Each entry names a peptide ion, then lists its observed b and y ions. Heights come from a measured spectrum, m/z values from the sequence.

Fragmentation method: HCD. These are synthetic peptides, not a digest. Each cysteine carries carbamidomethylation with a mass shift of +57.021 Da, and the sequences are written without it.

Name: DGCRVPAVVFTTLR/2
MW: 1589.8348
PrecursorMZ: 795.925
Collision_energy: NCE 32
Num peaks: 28
175.1190 10 y(1)
288.2030 1 y(2)
333.0863 3 b(3)
389.2507 1 y(3)
428.2107 2 b(8)^2
477.7449 2 b(9)^2
489.1874 6 b(4)
490.2984 1 y(4)
502.3004 1 y(9)^2
551.2791 1 b(10)^2
588.2559 3 b(5)
601.8030 1 b(11)^2
629.8851 2 y(11)^2
637.3668 2 y(5)
709.9005 1 y(12)^2
736.4352 2 y(6)
738.4112 100 y(13)^2
756.3458 1 b(7)
835.5036 1 y(7)
855.4141 4 b(8)
906.5407 1 y(8)
954.4825 6 b(9)
1003.5935 25 y(9)
1101.5510 2 b(10)
1102.6619 7 y(10)
1202.5986 1 b(11)
1303.6464 1 b(12)
1416.7303 2 b(13)

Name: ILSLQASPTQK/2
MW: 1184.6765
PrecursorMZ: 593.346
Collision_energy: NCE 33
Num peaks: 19
147.1128 8 y(1)
227.1754 57 b(2)
275.1714 8 y(2)
280.6556 1 y(5)^2
314.2074 28 b(3)
376.2191 7 y(3)
380.2034 5 y(7)^2
427.2915 2 b(4)
436.7455 3 y(8)^2
473.2718 68 y(4)
536.8035 1 y(10)^2
555.3501 1 b(5)
560.3038 39 y(5)
626.3872 1 b(6)
631.3409 60 y(6)
759.3995 40 y(7)
872.4836 20 y(8)
959.5156 100 y(9)
1072.5997 13 y(10)

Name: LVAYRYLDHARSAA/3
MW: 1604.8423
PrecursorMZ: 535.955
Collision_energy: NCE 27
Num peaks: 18
161.0921 6 y(2)
213.1598 10 b(2)
248.1241 3 y(3)
284.1969 3 b(3)
306.6642 5 y(6)^2
364.1777 2 y(7)^2
447.2602 1 b(4)
475.2623 3 y(5)
566.3009 2 b(9)^2
580.3020 1 y(10)^2
612.3212 6 y(6)
661.8336 8 y(11)^2
697.3522 100 y(12)^2
723.3860 5 b(12)^2
727.3482 2 y(7)
746.8864 23 y(13)^2
758.9046 2 b(13)^2
994.5356 2 b(8)

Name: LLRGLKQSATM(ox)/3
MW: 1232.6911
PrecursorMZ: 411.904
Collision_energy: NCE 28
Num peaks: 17
166.0532 100 y(1)
227.1754 4 b(2)
267.1009 25 y(2)
338.1380 1 y(3)
341.2421 6 b(6)^2
383.2765 9 b(3)
405.2714 10 b(7)^2
425.1701 1 y(4)
440.2980 7 b(4)
448.7874 8 b(8)^2
484.3060 11 b(9)^2
534.8298 8 b(10)^2
553.3820 27 b(5)
560.8108 6 y(10)^2
681.3236 1 y(6)
681.4770 9 b(6)
809.5356 2 b(7)

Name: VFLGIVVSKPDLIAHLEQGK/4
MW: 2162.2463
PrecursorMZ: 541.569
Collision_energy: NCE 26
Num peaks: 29
147.1128 3 y(1)
204.1343 1 y(2)
247.1441 30 b(2)
356.1928 2 y(6)^2
360.2282 3 b(3)
391.7114 1 y(7)^2
407.5593 1 y(11)^3
417.2496 2 b(4)
448.2534 1 y(8)^2
461.2354 1 y(4)
479.2683 1 y(13)^3
504.7955 3 y(9)^2
512.2911 4 y(14)^3
530.3337 1 b(5)
545.3139 16 y(15)^3
574.3195 3 y(5)
583.0086 6 y(16)^3
602.0157 45 y(17)^3
610.8353 7 y(11)^2
629.4021 6 b(6)
639.7104 100 y(18)^3
688.7333 25 y(19)^3
711.3784 3 y(6)
718.3988 9 y(13)^2
767.9330 12 y(14)^2
782.4155 3 y(7)
817.4672 13 y(15)^2
902.5200 5 y(17)^2
1220.6633 1 y(11)